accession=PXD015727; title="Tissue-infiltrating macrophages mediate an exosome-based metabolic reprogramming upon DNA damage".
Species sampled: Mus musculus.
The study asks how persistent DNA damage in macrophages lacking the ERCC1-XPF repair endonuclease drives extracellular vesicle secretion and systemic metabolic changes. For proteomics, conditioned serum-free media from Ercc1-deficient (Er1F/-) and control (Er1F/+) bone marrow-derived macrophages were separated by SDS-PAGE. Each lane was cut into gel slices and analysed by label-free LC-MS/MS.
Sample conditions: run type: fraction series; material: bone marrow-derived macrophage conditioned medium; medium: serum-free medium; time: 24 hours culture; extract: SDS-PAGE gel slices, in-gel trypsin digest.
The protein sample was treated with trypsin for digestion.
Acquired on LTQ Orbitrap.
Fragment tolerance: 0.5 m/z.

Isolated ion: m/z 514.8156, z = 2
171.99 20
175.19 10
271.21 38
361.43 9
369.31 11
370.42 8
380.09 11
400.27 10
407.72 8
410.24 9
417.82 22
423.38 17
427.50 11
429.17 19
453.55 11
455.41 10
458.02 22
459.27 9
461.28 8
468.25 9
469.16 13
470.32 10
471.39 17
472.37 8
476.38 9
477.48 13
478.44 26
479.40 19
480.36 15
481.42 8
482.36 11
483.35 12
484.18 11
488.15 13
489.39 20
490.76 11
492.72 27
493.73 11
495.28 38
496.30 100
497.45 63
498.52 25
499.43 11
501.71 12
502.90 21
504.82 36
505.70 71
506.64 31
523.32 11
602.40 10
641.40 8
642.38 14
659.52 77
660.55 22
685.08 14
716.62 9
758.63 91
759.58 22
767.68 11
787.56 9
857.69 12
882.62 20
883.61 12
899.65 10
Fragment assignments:
758.63 → y7
659.52 → y6
505.70 → parent-H2O++
271.21 → b3
759.58 → y7 isotope
458.02 → y9++
660.55 → y6 isotope
882.62 → b9
489.39 → y4
471.39 → y4-H2O
883.61 → b9 isotope
857.69 → y8
602.40 → y5
361.43 → y3
Proposed peptide: [Carbamidomethyl]-GGVVGIKVDK
Estimated confidence: 75%
Runners-up: none